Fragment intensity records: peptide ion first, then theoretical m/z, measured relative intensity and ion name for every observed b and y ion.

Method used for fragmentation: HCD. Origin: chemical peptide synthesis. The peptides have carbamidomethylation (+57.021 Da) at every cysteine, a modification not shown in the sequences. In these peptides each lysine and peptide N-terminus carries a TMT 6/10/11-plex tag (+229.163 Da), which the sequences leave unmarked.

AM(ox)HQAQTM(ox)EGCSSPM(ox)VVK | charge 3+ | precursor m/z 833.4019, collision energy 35
-----
1346.603=2.9 <b10>
1338.660=4.4 <y10>
1289.582=2.9 <b9>
1209.617=8.8 <y9>
1160.539=2.9 <b8>
1152.595=4.4 <y8>
1013.504=10.3 <b7>
992.565=13.2 <y7>
912.456=32.3 <b6>
905.533=17.7 <y6>
818.501=67.6 <y5>
784.397=30.9 <b5>
753.820=7.4 <b11²⁺>
721.448=16.2 <y4>
713.360=30.9 <b4>
673.805=17.7 <b10²⁺>
645.294=17.7 <b9²⁺>
585.302=33.8 <b3>
580.773=13.2 <b8²⁺>
574.413=64.7 <y3>
507.255=19.1 <b7²⁺>
475.344=97.1 <y2>
456.732=32.3 <b6²⁺>
453.270=5.9 <y6²⁺>
448.243=11.8 <b2>
409.754=54.4 <y5²⁺>
392.702=29.4 <b5²⁺>
376.276=100.0 <y1>
361.228=2.9 <y4²⁺>
357.184=33.8 <b4²⁺>
301.207=7.4 <b1>
293.154=2.9 <b3²⁺>
-----

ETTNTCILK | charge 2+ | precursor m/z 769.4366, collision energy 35
-----
1179.661=13.0 <y8>
1162.598=16.0 <b8>
1078.613=10.0 <y7>
1049.513=21.0 <b7>
977.565=13.0 <y6>
936.429=36.0 <b6>
863.522=14.0 <y5>
776.399=23.0 <b5>
762.474=22.0 <y4>
675.351=27.0 <b4>
602.444=21.0 <y3>
561.308=21.0 <b3>
489.360=58.0 <y2>
489.286=2.0 <y6²⁺>
460.260=31.0 <b2>
432.265=14.0 <y5²⁺>
376.276=100.0 <y1>
359.213=72.0 <b1>
-----

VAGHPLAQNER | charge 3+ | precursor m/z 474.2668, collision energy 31
-----
827.437=55.0 <y7>
730.384=43.0 <y6>
617.300=100.0 <y5>
594.356=79.0 <b4>
559.319=2.0 <b9²⁺>
546.781=2.0 <y10²⁺>
546.263=17.0 <y4>
502.298=1.0 <b8²⁺>
457.297=72.0 <b3>
438.269=5.0 <b7²⁺>
418.204=5.0 <y3>
414.222=79.0 <y7²⁺>
402.750=10.0 <b6²⁺>
400.276=9.0 <b2>
346.208=9.0 <b5²⁺>
329.239=8.0 <b1>
304.162=1.0 <y2>
297.682=35.0 <b4²⁺>
175.119=16.0 <y1>
-----

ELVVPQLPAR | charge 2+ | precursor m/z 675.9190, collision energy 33
-----
1176.719=3.0 <b9>
1008.629=13.0 <b7>
992.625=23.0 <y9>
895.545=14.0 <b6>
879.541=20.0 <y8>
780.473=25.0 <y7>
681.404=64.0 <y6>
670.434=100.0 <b4>
584.352=2.0 <y5>
571.365=57.0 <b3>
472.297=40.0 <b2>
456.293=4.0 <y4>
440.274=1.0 <y8²⁺>
359.213=58.0 <b1>
343.209=17.0 <y3>
341.206=1.0 <y6²⁺>
175.119=28.0 <y1>
-----